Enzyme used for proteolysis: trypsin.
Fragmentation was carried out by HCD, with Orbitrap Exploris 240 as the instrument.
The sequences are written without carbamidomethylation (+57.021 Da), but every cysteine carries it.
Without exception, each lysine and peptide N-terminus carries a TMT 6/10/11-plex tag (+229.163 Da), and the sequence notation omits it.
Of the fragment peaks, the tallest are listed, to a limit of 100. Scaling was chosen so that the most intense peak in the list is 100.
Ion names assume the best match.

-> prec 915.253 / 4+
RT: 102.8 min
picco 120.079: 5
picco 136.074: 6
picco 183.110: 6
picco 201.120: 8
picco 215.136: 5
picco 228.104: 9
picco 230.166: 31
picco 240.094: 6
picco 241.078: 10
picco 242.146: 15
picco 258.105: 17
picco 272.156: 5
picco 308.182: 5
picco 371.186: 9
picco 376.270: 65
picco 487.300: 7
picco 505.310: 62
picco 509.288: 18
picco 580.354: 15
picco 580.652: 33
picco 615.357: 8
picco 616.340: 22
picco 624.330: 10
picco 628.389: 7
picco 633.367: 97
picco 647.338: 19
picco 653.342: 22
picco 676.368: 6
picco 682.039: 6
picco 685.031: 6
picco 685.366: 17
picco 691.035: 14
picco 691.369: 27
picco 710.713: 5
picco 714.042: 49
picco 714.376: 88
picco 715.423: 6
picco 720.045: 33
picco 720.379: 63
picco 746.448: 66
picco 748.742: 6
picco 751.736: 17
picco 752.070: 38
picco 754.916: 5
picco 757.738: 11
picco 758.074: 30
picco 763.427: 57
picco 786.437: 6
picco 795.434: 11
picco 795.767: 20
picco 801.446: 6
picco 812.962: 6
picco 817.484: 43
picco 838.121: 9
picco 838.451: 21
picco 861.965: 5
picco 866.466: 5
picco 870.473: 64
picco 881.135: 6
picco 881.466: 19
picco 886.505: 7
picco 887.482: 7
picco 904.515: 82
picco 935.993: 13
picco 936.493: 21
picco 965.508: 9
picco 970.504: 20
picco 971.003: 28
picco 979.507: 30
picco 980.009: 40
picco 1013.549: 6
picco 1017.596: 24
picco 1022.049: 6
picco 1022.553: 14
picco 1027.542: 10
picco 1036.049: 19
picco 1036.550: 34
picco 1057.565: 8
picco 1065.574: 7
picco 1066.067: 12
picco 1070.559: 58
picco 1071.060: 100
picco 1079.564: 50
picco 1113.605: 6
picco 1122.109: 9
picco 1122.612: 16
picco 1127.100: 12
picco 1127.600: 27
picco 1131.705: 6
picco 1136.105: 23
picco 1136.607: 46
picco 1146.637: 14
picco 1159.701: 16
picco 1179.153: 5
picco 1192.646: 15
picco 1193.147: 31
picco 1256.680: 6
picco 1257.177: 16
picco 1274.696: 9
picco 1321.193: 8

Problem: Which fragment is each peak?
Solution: 376.27 = y1 | 505.31 = y2 | 633.37 = y3 | 746.45 = y4 | 817.48 = y5 | 904.52 = y6 | 1017.60 = y7 | 1146.64 = y8 | 1274.70 = y9 | 628.39 = b3 | 715.42 = b4 | 1159.70 = b6 | 580.35 = b6^2 | 763.43 = b10^2 | 509.29 = b10^3 | 812.96 = b11^2 | 870.47 = b12^2 | 580.65 = b12^3 | 935.99 = b13^2 | 624.33 = b13^3 | 979.51 = b14^2 | 653.34 = b14^3 | 1036.05 = b15^2 | 691.04 = b15^3 | 1079.56 = b16^2 | 720.05 = b16^3 | 1136.11 = b17^2 | 757.74 = b17^3 | 1192.65 = b18^2 | 795.43 = b18^3 | 1256.68 = b19^2 | 838.12 = b19^3 | 1321.19 = b20^2 | 881.14 = b20^3 | 487.30 = y2-H2O | 615.36 = y3-H2O | 616.34 = y3-NH3 | 308.18 = y3-H2O^2 | 886.51 = y6-H2O | 887.48 = y6-NH3 | 754.92 = b10-NH3^2 | 861.97 = b12-NH3^2 | 970.50 = b14-H2O^2 | 971.00 = b14-NH3^2 | 1027.54 = b15-NH3^2 | 1070.56 = b16-H2O^2 | 1071.06 = b16-NH3^2 | 1127.10 = b17-H2O^2 | 1127.60 = b17-NH3^2 | 1131.71 = a6 | 183.11 = internal SL-H2O | 201.12 = internal SL | 240.09 = internal QE-H2O | 242.15 = internal LQ | 258.11 = internal QE | 272.16 = internal ISA | 371.19 = internal LQE | 230.17 = tag ion | 691.37 = b15^3 isotope | 720.38 = b16^3 isotope | 758.07 = b17^3 isotope | 795.77 = b18^3 isotope | 838.45 = b19^3 isotope | 881.47 = b20^3 isotope | 936.49 = b13^2 isotope | 980.01 = b14^2 isotope | 1036.55 = b15^2 isotope | 1136.61 = b17^2 isotope | 1193.15 = b18^2 isotope | 1257.18 = b19^2 isotope

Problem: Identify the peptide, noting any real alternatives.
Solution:
1. RLESSKPPGDVDMSLSLLQEISALQEK (confidence 0.99)

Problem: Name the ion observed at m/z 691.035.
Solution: The peak at m/z 691.035 is assigned to b15^3, which represents the first 15 residues (RLESSKPPGDVDMSL), charge 3+.

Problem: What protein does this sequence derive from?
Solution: CAP-Gly domain-containing linker protein 1 (Clip1, Q922J3), residues 485 to 511.